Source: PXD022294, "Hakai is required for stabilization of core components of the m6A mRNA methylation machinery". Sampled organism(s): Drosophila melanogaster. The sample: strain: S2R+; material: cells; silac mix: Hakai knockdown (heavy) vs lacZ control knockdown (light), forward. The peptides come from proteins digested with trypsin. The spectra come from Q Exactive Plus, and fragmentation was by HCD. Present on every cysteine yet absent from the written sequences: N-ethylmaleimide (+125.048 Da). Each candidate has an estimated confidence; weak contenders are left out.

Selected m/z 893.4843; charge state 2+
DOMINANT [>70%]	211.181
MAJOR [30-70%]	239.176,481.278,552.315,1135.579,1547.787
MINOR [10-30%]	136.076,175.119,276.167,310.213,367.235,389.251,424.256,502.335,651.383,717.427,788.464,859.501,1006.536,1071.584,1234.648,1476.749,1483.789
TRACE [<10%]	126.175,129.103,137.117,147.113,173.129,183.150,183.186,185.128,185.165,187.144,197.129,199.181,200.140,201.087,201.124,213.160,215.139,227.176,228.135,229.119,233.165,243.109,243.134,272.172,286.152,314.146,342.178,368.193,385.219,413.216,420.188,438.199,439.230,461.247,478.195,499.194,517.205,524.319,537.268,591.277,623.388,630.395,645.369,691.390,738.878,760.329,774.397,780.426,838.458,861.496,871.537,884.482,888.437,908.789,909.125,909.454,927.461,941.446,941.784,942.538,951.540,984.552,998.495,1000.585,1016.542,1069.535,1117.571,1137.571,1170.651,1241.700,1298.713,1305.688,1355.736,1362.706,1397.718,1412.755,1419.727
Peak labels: 211.18: a2, 552.32: b7, 239.18: b2, 481.28: b6, 1135.58: y10, 1547.79: y16, 1234.65: y11, 310.21: b3, 717.43: y6, 276.17: y2, 788.46: y7, 859.50: y8, 389.25: y3, 1006.54: y9, 175.12: y1, 1476.75: y15, 1071.58: y10-CH4SO, 651.38: b8, 367.24: b4, 502.34: y4, 424.26: b5, 1483.79: y16-CH4SO, 1362.71: y13, 774.40: y16(2+), 780.43: b9, 1170.65: y11-CH4SO, 1305.69: y12, 1419.73: y14, 630.40: y5, 227.18: internal-LL, 942.54: y9-CH4SO, 243.11: internal-AGGG, 199.18: internal-LL-CO, 524.32: a7, 1412.76: y15-CH4SO, 998.50: b11, 228.14: internal-VAG, 201.12: internal-VE-CO, 1069.54: b12, 215.14: internal-LT, 927.46: b10, 884.48: p-H2O(2+), 229.12: internal-VE, 197.13: internal-LT-H2O, 738.88: y15(2+), 1298.71: y13-CH4SO, 1397.72: b15, 909.45: b10-H2O, 623.39: a8, 187.14: internal-LT-CO, 1355.74: y14-CH4SO, 1117.57: y10-H2O
Best candidate: [+26.0157]-LVAGGGAVEM[+15.9949]AASQLLTR
How sure: very likely, 90%
PTMs: an acetaldehyde adduct on the N-terminus and oxidation on M10; Theoretical neutral mass: 1784.9455 Da; Error: +4.8 ppm; Explained intensity: 80%; Source protein: T-complex protein 1 subunit gamma (CCT3, P48605); Taxon: Drosophila melanogaster; Precursor neutral mass: 1784.954 Da